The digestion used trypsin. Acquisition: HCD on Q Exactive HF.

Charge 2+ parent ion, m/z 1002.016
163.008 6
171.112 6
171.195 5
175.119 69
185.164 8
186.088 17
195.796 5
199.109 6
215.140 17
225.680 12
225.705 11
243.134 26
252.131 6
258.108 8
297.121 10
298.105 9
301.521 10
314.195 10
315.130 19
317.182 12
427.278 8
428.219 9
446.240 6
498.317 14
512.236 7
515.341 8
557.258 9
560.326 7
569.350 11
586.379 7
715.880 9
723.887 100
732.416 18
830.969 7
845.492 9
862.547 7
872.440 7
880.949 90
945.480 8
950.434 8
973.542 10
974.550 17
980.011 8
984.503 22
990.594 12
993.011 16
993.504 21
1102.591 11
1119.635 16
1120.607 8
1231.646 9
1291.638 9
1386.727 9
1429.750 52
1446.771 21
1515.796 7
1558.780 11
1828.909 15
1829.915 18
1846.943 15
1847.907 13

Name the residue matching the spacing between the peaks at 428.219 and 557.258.
The residue matching the gap of 129.039 is glutamate (E), residue mass 129.043.

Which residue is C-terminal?
Residue: arginine (R).

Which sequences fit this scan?
LEGQEPTEEQLYAAIRR
Estimated probability: 99%
Alternatives: none

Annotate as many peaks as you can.
171.112	PT-CO internal
175.119	y1+
186.088	GQ internal
199.109	PT internal
215.140	a2+
243.134	b2+
258.108	QE internal
297.121	EGQ-H2O internal
314.195	y2-NH3+
315.130	EGQ internal
427.278	y3-NH3+
428.219	b4+
498.317	y4-NH3+
515.341	y4+
557.258	b5+
560.326	y9++
569.350	y5-NH3+
586.379	y5+
723.887	y12++
732.416	y6-NH3+
845.492	y7-NH3+
872.440	y15-NH3++
880.949	y15++
945.480	y16++
990.594	y8+
993.011	prec-H2O++
993.504	prec-NH3++
1102.591	y9-NH3+
1119.635	y9+
1231.646	y10-NH3+
1429.750	y12-NH3+
1446.771	y12+
1558.780	y13-NH3+
1828.909	b16+
1829.915	b16+ isotope